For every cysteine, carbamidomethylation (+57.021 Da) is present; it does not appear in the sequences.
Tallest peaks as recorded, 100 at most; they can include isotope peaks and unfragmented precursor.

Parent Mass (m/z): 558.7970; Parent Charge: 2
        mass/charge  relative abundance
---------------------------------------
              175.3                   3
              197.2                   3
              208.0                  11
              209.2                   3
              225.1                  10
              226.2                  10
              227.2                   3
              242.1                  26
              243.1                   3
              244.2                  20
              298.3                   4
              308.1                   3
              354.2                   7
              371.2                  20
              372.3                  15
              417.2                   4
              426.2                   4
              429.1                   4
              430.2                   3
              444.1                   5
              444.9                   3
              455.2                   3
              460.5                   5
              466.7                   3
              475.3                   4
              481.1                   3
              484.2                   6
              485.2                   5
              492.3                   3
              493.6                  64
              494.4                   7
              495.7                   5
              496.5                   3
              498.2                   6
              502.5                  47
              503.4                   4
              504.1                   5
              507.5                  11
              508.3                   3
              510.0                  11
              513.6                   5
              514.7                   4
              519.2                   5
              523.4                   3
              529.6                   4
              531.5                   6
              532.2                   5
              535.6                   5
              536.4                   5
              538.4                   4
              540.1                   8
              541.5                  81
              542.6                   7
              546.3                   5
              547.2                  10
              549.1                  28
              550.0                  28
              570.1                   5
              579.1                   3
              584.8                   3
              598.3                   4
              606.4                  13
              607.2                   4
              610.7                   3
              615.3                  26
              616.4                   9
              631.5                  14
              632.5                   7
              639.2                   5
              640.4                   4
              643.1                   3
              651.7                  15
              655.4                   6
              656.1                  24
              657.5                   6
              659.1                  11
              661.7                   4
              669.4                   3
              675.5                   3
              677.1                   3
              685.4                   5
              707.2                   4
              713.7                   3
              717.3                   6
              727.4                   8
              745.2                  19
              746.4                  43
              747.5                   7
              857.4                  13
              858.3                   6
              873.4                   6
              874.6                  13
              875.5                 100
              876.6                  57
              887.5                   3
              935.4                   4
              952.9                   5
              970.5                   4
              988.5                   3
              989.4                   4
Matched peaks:
244.2  y2
372.3  y3
615.3  y5
746.4  y6
875.5  y7
502.5  y8^2+
242.1  b2
371.2  b3
745.2  b6
873.4  b7
970.5  b8
857.4  y7-18
225.1  b2-17
484.2  b4-18
727.4  b6-18
550.0  parent-18^2+
616.4  y5 iso1
747.5  y6 iso1
876.6  y7 iso1
Likeliest peptide: IQEMGWKPK
Probability: 99%
Alternative assignments: none close
Mods: none | Molecular formula: C51H81N13O13S | Monoisotopic mass: 1115.5798 Da | Matched intensity: 43% | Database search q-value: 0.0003 | Organism: Oryza sativa | Precursor neutral mass: 1115.579 Da | Order taken from the database: G5-W6

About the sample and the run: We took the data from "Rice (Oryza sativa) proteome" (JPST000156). organism=Oryza sativa. Experimental condition: material: undifferentiated cultured cells; extract: tryptic digest. Enzyme: trypsin. Instrument of acquisition: LTQ Orbitrap. MS2 resolution: low (0.5 m/z tolerance).